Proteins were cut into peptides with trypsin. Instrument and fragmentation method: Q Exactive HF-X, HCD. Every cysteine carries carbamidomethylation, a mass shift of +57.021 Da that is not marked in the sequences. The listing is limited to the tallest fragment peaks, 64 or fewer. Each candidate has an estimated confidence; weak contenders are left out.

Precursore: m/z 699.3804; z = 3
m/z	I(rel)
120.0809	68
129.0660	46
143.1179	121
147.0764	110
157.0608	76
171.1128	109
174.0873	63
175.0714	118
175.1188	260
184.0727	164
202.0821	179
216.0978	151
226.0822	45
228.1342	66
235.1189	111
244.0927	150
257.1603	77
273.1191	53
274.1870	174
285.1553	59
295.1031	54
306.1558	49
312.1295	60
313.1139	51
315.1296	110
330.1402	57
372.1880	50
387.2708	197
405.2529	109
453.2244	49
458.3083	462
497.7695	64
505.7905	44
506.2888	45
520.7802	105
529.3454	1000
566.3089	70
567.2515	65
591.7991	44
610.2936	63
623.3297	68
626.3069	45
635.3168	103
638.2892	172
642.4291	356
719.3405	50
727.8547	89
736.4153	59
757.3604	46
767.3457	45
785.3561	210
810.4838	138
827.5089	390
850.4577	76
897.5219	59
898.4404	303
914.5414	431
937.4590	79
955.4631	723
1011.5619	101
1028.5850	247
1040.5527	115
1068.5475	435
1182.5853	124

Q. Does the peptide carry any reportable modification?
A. No.

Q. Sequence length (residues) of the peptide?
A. 21 residues.

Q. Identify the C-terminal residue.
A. Arginine (R)

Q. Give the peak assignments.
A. 175.1188 is y1+, 274.1870 is y2+, 387.2708 is y3+, 458.3083 is y4+, 529.3454 is y5+, 642.4291 is y6+, 827.5089 is y8+, 914.5414 is y9+, 1028.5850 is y10+, 175.0714 is b2+, 567.2515 is b6+, 638.2892 is b7+, 785.3561 is b8+, 898.4404 is b9+, 955.4631 is b10+, 1068.5475 is b11+, 1182.5853 is b12+, 591.7991 is b12++, 635.3168 is b13++, 727.8547 is b15++, 257.1603 is y2-NH3+, 810.4838 is y8-NH3+, 897.5219 is y9-NH3+, 1011.5619 is y10-NH3+, 505.7905 is y10-H2O++, 157.0608 is b2-H2O+, 244.0927 is b3-H2O+, 315.1296 is b4-H2O+, 767.3457 is b8-H2O+, 937.4590 is b10-H2O+, 626.3069 is b13-H2O++, 719.3405 is b15-NH3++, 147.0764 is a2+, 610.2936 is a7+, 757.3604 is a8+, 1040.5527 is a11+, 143.1179 is internal-LG-CO, 171.1128 is internal-LG, 174.0873 is internal-NS-CO, 184.0727 is internal-NS-H2O, 202.0821 is internal-NS, 216.0978 is internal-SQ, 228.1342 is internal-IN, 235.1189 is internal-PH, 273.1191 is internal-SQG, 285.1553 is internal-GIN, 306.1558 is internal-APH, 312.1295 is internal-NSQ-H2O, 330.1402 is internal-NSQ, 372.1880 is internal-GINS, 453.2244 is internal-PHAF, 566.3089 is internal-PHAFL, 623.3297 is internal-PHAFLG, 120.0809 is F immonium, 506.2888 is y10-H2O++ isotope

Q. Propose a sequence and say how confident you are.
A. SSSAPHAFLGINSQGLAAIVR
P(correct): 0.99

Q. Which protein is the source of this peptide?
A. Phospho-2-dehydro-3-deoxyheptonate aldolase (A0A0F7SXN0), residues 199 to 219.

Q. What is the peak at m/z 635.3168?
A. The ion at m/z 635.3168 is b13++, corresponding to the first 13 residues (SSSAPHAFLGINS), charge 2+.

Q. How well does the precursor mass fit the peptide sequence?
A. m/z (calc) = 699.3798; error = +0.9 ppm.

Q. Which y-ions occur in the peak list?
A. y1, y2, y3, y4, y5, y6, y8, y9 and y10.